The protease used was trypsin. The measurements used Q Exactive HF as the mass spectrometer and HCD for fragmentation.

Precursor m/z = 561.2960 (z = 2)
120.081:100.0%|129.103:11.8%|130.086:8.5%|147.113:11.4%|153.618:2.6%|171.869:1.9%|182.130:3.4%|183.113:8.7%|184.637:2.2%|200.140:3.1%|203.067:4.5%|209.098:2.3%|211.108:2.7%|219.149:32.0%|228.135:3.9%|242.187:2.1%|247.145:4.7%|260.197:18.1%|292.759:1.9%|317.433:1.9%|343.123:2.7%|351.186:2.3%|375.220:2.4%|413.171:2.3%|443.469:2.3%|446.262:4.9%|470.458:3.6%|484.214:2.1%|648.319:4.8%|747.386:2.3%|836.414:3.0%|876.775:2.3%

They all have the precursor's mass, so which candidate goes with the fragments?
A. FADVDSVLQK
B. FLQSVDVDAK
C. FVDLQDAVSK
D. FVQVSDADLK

Result: D, FVQVSDADLK. Count the b and y ions that match: 1 for A, 1 for B, 2 for C and 7 for D.

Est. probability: 99%
Explained peaks:
- imm F, 120.08
- y1-H2O+, 129.10
- y1-NH3+, 130.09
- y1+, 147.11
- VQ-CO internal, 200.14
- SD internal, 203.07
- a2+, 219.15
- VQ internal, 228.14
- y2-H2O+, 242.19
- b2+, 247.15
- y2+, 260.20
- y3+, 375.22
- y4+, 446.26
- y6+, 648.32
- y7+, 747.39